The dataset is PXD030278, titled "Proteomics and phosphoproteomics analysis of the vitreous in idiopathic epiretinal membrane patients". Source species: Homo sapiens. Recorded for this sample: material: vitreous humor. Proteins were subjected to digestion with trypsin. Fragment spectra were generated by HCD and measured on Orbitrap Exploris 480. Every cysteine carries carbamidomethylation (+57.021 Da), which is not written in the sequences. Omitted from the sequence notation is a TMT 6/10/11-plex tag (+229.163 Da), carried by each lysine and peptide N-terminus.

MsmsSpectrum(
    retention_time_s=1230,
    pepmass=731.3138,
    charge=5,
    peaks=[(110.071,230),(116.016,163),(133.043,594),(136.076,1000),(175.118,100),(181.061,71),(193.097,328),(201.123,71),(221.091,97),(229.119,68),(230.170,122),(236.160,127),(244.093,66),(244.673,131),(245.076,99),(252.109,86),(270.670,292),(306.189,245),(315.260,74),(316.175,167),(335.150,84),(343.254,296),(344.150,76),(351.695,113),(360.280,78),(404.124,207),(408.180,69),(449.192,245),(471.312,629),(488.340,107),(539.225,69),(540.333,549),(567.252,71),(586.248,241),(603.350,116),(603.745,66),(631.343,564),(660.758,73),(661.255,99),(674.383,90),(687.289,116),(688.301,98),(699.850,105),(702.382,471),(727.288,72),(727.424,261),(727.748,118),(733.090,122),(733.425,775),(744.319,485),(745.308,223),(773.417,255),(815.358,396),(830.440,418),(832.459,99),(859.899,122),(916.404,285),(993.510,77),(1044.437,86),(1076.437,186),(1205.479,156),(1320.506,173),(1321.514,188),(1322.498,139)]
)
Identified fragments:
175.118  y1
335.150  y2
449.192  y3
586.248  y4
344.150  y5++
744.319  y6
815.358  y7
408.180  y7++
916.404  y8
1076.437  y9
1205.479  y10
1320.506  y11
660.758  y11++
343.254  b1
471.312  b2
631.343  b3
702.382  b4
773.417  b5
830.440  b6
993.510  b7
727.288  y6-NH3
1321.514  y22-H2O++
315.260  a1
603.350  a3
674.383  a4
193.097  GY-CO internal
201.123  DI-CO internal
221.091  GY internal
229.119  DI internal
244.093  QD internal
245.076  DE internal
252.109  HN internal
404.124  CQD internal
110.071  H immonium
133.043  C(cam) immonium
136.076  Y immonium
230.170  intact tag
661.255  y11++ isotope
Best match: IQCAAGYEQSEHNVCQDIDECTAGTHNCR, probability 99%
Precursor mass error: -2.0 ppm; Explained intensity: 66%; Bond coverage: 18 of 28; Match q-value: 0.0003; Source protein: EGF-containing fibulin-like extracellular matrix protein 1 (EFEMP1, Q12805); Organism: Homo sapiens; Measured neutral mass: 3651.533 Da; Order taken from the database: E8-I18